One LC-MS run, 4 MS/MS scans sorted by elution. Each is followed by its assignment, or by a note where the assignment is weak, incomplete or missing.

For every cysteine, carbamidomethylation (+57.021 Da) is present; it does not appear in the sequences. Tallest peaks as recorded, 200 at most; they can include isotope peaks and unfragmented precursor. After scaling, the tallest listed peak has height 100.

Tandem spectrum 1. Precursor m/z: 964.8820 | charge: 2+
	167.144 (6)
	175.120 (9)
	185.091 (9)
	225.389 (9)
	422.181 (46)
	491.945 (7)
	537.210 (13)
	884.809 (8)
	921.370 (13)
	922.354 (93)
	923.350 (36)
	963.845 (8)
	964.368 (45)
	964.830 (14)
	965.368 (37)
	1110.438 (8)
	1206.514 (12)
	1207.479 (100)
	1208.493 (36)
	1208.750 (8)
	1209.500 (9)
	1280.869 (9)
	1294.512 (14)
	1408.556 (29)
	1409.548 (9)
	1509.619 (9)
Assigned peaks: 175.120 [y1 +R]; 422.181 [y3 +CS]; 537.210 [y4 +N(deam)]; 922.354 [y7 +PCQ]; 1110.438 [y9 +ST]; 1207.479 [y10 +P]; 1294.512 [y11 +S]; 1408.556 [y12 +N]; 1509.619 [y13 +T]; 185.091 [int(SP)]; 923.350 [y7 iso1]; 1409.548 [y12 iso1]
Best match: GCTTTNSPSTPCQN(deam)CSR
Confidence: almost certain, 99%

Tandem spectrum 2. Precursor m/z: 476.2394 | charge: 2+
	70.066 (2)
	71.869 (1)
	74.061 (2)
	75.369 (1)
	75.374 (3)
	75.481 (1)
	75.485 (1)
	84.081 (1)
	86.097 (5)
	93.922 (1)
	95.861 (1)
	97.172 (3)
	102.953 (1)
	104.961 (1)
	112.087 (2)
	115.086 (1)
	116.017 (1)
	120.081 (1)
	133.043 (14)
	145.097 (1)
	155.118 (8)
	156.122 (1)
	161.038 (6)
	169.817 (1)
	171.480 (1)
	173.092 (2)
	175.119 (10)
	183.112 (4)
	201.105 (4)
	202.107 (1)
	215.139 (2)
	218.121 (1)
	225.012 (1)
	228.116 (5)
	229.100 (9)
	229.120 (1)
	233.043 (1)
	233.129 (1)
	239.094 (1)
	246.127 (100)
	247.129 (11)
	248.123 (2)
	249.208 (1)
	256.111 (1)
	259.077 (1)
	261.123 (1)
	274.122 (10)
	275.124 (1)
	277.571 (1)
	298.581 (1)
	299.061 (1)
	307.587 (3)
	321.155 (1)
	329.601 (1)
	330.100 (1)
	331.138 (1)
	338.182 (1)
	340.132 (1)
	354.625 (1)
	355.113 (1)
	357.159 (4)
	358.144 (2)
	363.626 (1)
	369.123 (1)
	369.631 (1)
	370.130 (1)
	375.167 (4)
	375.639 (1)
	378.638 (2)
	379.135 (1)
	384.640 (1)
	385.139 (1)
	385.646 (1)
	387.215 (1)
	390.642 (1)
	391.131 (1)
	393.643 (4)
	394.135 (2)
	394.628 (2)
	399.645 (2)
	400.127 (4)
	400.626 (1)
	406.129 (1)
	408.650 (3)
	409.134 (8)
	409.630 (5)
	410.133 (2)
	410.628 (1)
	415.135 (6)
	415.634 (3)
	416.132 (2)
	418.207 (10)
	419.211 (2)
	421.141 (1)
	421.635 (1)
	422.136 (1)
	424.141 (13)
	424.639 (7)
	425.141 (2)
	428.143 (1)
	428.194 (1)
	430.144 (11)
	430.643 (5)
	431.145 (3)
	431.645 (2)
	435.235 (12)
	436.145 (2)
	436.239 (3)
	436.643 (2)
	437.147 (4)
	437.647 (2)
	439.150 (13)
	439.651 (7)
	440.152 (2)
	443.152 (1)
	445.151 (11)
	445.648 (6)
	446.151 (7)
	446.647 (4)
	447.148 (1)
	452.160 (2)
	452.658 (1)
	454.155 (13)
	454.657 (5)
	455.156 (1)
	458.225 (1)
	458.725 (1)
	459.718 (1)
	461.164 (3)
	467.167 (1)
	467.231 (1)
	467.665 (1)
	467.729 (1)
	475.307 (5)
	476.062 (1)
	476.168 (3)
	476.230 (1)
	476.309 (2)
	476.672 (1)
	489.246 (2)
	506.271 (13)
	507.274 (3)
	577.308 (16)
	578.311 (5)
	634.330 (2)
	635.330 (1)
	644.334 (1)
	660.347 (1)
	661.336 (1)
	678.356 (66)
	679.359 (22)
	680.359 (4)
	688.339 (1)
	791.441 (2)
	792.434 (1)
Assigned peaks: 175.119 [y1 +R]; 338.182 [y2 +Y]; 435.235 [y3 +P]; 506.271 [y4 +A]; 577.308 [y5 +A]; 678.356 [y6 +T]; 791.441 [y7 +I]; 274.122 [b2 +CI]; 375.167 [b3 +T]; 321.155 [y2-NH3]; 418.207 [y3-NH3]; 489.246 [y4-NH3]; 660.347 [y6-H2O]; 661.336 [y6-NH3]; 387.215 [y7-H2O^2]; 256.111 [b2-H2O]; 357.159 [b3-H2O]; 428.194 [b4-H2O]; 133.043 [a1]; 246.127 [a2]; 467.231 [precursor-H2O^2]; 145.097 [int(TA-CO)]; 173.092 [int(TA)]; 215.139 [int(IT)]; 233.129 [int(PY-CO)]; 261.123 [int(PY)]; 70.066 [Imm-P]; 74.061 [Imm-T]; 86.097 [Imm-L/I]; 112.087 [Imm-R-NH3]; 247.129 [a2 iso1]; 275.124 [b2 iso1]; 419.211 [y3-NH3 iso1]; 436.239 [y3 iso1]; 467.729 [precursor-H2O^2 iso1]; 507.274 [y4 iso1]; 578.311 [y5 iso1]; 679.359 [y6 iso1]; 680.359 [y6 iso2]
Best match: CITAAPYR
Confidence: almost certain, 99%

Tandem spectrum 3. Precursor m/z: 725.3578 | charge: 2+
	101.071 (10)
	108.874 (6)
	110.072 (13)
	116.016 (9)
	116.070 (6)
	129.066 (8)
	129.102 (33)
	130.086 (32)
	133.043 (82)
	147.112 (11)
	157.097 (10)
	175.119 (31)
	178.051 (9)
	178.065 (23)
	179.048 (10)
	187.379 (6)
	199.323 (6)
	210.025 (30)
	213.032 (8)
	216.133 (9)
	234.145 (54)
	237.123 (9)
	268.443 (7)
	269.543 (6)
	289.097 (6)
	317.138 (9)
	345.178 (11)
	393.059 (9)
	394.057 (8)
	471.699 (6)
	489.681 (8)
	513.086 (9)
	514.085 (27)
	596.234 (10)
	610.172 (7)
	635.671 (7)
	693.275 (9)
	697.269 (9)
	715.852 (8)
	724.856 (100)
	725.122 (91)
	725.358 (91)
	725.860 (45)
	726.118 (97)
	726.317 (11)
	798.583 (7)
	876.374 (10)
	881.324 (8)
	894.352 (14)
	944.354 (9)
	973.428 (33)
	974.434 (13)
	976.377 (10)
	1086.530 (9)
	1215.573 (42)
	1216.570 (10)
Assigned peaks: 147.112 [y1 +K]; 234.145 [y2 +S]; 973.428 [b8]; 1086.530 [b9 +L]; 1215.573 [b10 +E]; 129.102 [y1-H2O]; 130.086 [y1-NH3]; 216.133 [y2-H2O]; 345.178 [y3-H2O]; 715.852 [precursor-H2O^2]; 724.856 [precursor^2]; 725.358 [precursor^2 iso1]; 725.860 [precursor^2 iso2]; 974.434 [b8 iso1]; 1216.570 [b10 iso1]
Best match: MLERENAELESK at M+1
Confidence: highly likely, 90%

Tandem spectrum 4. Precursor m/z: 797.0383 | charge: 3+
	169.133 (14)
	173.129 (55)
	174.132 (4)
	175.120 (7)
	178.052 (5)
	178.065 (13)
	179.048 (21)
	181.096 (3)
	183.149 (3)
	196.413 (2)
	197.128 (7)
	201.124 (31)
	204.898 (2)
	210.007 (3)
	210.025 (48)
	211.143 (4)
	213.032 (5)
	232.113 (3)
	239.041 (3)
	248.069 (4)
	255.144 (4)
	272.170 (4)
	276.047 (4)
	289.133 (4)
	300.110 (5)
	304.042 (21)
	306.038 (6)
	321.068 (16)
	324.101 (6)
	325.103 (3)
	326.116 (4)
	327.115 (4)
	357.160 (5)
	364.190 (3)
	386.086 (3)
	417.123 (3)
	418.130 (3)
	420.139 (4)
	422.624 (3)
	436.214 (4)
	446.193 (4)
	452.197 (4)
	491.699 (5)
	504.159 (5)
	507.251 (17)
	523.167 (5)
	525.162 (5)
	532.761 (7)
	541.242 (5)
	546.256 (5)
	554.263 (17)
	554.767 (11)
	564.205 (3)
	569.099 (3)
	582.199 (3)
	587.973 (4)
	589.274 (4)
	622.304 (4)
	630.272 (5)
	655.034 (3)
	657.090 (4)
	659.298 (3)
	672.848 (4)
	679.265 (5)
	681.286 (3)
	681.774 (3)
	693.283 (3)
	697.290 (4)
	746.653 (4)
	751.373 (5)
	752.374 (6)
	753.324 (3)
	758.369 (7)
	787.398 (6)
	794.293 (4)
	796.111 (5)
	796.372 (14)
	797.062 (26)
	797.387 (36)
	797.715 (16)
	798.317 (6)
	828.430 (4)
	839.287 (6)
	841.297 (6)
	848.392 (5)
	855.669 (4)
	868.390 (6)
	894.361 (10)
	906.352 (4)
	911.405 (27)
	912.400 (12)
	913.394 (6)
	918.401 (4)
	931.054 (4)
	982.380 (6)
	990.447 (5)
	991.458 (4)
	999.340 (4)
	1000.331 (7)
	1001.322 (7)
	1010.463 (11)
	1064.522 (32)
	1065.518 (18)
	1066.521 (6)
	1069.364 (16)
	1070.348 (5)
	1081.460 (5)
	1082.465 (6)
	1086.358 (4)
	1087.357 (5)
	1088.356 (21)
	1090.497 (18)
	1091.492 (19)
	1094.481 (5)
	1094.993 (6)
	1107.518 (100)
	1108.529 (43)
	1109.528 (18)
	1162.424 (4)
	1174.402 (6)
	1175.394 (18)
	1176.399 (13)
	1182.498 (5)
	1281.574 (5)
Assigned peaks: 175.120 [y1 +R]; 436.214 [y4 +SSS]; 507.251 [y5 +A]; 868.390 [y15^2]; 201.124 [b2 +TV]; 364.190 [b3 +Y]; 1182.498 [b9]; 1281.574 [b10 +V]; 173.129 [a2]; 796.372 [precursor^3]; 174.132 [a2 iso1]
Best match: TVYCKPICCVPVCSRASSSR at M+2
Confidence: about even, 50%

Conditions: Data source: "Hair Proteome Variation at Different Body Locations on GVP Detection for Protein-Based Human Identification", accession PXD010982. Biological source: Homo sapiens. Sample details: material: hair. The sample was digested using trypsin. Note that the data were acquired on Q Exactive with HCD fragmentation.